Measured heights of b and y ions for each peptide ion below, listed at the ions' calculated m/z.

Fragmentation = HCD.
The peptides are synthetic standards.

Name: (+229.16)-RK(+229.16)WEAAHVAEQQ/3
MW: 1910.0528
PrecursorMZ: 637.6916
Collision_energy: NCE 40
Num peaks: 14
147.076 29 y1
275.135 3 y2
386.271 3 b1
465.308 3 b3++
529.829 22 b4++
565.348 28 b5++
600.866 69 b6++
669.396 100 b7++
718.930 19 b8++
754.449 9 b9++
818.970 5 b10++
1058.651 2 b4
1129.688 3 b5
1200.725 8 b6

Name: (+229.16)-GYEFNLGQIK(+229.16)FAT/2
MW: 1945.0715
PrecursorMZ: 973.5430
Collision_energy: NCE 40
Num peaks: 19
287.192 80 b1
450.255 55 b2
579.298 100 b3
695.429 31 y4
726.366 37 b4
804.961 19 b10++
808.513 14 y5
840.409 81 b5
878.495 5 b11++
914.014 1 b12++
936.572 3 y6
953.493 25 b6
993.593 12 y7
1010.514 28 b7
1106.677 4 y8
1138.573 40 b8
1220.720 3 y9
1251.657 12 b9
1367.788 2 y10

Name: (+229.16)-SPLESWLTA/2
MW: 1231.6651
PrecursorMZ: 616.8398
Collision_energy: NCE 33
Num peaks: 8
191.103 51 y2
304.187 4 y3
317.202 10 b1
527.339 11 b3
656.382 44 b4
743.414 100 b5
929.493 83 b6
1042.577 27 b7

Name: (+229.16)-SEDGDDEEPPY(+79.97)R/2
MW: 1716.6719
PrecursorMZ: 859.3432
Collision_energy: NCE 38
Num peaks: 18
175.119 18 y1
317.202 8 b1
418.149 2 y2
446.245 10 b2
515.201 5 y3
561.272 35 b3
612.254 100 y4
618.293 3 b4
733.320 20 b5
741.297 4 y5
848.347 33 b6
870.339 11 y6
977.390 18 b7
985.366 13 y7
1106.432 34 b8
1157.415 15 y9
1203.485 2 b9
1272.442 3 y10